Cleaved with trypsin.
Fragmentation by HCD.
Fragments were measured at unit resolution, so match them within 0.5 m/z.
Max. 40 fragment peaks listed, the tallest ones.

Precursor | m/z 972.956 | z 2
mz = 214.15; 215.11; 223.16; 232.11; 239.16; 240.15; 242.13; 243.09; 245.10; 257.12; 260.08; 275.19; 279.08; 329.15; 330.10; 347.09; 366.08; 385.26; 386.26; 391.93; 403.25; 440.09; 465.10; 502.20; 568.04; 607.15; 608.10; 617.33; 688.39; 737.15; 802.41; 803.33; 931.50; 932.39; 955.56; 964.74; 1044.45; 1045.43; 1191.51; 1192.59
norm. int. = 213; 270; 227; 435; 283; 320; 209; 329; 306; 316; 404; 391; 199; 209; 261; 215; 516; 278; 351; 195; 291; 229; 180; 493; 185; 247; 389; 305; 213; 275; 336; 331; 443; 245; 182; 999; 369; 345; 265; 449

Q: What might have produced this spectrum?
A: QMSYDEFLENADVQKK, 0.99

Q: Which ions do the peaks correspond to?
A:
* 275.19 = y2
* 403.25 = y3
* 502.20 = y4
* 617.33 = y5
* 688.39 = y6
* 802.41 = y7
* 931.50 = y8
* 1044.45 = y9
* 1191.51 = y10
* 260.08 = b2
* 347.09 = b3
* 257.12 = y2-18
* 385.26 = y3-18
* 386.26 = y3-17
* 242.13 = b2-18
* 243.09 = b2-17
* 329.15 = b3-18
* 330.10 = b3-17
* 607.15 = b5-18
* 608.10 = b5-17
* 737.15 = b6-17
* 232.11 = a2
* 964.74 = parent-17^2
* 932.39 = y8 13C

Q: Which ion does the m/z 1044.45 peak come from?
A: m/z 1044.45 corresponds to y9, i.e. the last 9 residues (LENADVQKK), charge 1+.